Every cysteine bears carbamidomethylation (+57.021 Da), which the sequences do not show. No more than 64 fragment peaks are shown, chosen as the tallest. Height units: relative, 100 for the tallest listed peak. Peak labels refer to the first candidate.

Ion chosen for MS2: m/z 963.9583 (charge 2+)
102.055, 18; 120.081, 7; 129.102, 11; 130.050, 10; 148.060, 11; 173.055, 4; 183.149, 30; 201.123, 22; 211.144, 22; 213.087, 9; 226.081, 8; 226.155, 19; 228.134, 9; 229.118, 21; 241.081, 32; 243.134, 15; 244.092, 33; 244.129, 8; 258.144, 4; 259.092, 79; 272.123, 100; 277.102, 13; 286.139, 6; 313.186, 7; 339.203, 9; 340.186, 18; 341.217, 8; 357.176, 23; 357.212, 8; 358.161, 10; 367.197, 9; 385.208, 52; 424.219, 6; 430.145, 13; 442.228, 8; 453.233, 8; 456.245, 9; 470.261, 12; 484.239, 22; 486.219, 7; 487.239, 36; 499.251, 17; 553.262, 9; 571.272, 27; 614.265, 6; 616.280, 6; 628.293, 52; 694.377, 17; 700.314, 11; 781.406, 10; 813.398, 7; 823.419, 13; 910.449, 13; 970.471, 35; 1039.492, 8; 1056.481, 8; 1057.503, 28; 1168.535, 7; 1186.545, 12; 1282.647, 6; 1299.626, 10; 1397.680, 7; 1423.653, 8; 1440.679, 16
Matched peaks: 272.123 = b2, 259.092 = y2-H2O, 385.208 = b3, 628.293 = b5, 487.239 = y4, 970.471 = y8, 244.092 = internal-NE, 183.149 = internal-PI-CO, 1057.503 = y9, 357.176 = internal-LNE, 211.144 = internal-PI, 484.239 = internal-PKEE, 226.155 = internal-PK, 102.055 = imm E, 340.186 = internal-EPI, 499.251 = b4, 694.377 = internal-PKEEPI, 1440.679 = b12, 243.134 = internal-EL, 277.102 = y2, 470.261 = internal-LLNE, 1186.545 = y10, 148.060 = y1, 130.050 = y1-H2O, 1299.626 = y11, 367.197 = b3-H2O, 228.134 = internal-LN, 357.212 = a3, 1039.492 = y9-H2O, 341.217 = internal-LLN, 226.081 = internal-NE-H2O, 442.228 = internal-ESPK, 244.129 = a2, 1423.653 = b12-NH3, 1168.535 = y10-H2O, 486.219 = internal-NELE, 313.186 = internal-SPK, 616.280 = y5, 258.144 = internal-KE
Candidate peptides:
* (carb)-DLLNELESPKEEPIEE - firm, 99%
Chemical formula: C82H131N19O34; Calculated mass: 1925.9106 Da; Mass error: -4.4 ppm; Protein: WD repeat-containing protein 11 (WDR11, Q9BZH6); Location: 1209-1224; Organism: Homo sapiens; Observed mass: 1925.902 Da; Order not shown by the fragments: D1-L2, P9-E11, P13-I14

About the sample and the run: Source species: Homo sapiens. Experimental condition: material: T lymphocyte nuclei; extract: TiO2 phosphopeptide enrichment; silac mix: resting vs IL-2 stimulated 5 min. Peptides were fragmented with HCD.